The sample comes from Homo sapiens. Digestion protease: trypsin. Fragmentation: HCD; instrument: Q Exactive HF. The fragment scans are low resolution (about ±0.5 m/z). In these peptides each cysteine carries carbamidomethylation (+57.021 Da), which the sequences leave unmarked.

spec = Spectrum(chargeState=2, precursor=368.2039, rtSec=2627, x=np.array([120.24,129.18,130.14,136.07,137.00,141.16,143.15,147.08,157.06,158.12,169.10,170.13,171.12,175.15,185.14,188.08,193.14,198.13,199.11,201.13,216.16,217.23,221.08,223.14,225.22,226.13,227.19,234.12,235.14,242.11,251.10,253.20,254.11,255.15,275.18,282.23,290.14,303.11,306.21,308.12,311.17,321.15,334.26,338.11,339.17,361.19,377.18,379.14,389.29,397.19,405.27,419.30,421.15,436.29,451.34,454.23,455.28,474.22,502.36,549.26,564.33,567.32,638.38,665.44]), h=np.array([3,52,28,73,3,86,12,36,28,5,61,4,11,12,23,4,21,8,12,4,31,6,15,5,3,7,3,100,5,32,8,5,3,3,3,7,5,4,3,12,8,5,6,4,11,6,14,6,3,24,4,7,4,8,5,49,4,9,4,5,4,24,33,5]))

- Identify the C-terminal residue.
  Lysine [K].

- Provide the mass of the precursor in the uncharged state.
  734.393 Da. Working: subtract the proton mass 1.00728 from the m/z, then multiply by 2.

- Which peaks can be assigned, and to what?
  129.18 is y1-H2O | 136.07 is immonium Y | 141.16 is a2 | 147.08 is y1 | 169.10 is b2 | 216.16 is y2-H2O | 234.12 is y2 | 282.23 is b3 | 321.15 is b4-H2O | 339.17 is b4 | 379.14 is y3-H2O | 397.19 is y3 | 436.29 is y4-H2O | 454.23 is y4 | 455.28 is y4 13C | 474.22 is a5 | 502.36 is b5 | 549.26 is y5-H2O | 567.32 is y5 | 638.38 is y6

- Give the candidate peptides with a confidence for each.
  PALGYSK (secure, 99%)

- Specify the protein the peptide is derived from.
  Tyrosine--tRNA ligase, cytoplasmic (YARS1, P54577), residues 200 to 206.